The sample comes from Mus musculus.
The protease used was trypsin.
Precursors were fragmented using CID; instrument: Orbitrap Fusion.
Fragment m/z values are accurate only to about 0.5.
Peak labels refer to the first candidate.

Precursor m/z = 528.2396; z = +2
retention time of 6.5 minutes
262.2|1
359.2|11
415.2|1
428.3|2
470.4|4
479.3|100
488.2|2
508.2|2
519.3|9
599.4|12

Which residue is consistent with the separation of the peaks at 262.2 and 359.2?
The two peaks differ by 97.0; this matches proline (P), residue mass 97.1.

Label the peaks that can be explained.
y2 +SR = 262.2 | y3 +P = 359.2 | b2 +[TMT6plex]-GQ = 415.2 | y4-H3PO4 = 428.3 | y4-H2O = 508.2 | b4-H3PO4 = 599.4 | precursor-H3PO4^2+ = 479.3 | precursor-H2O^2+ = 519.3

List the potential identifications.
[TMT6plex]-GQDS[Phospho]PSR
Probability: 0.99

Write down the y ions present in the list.
y2 and y3.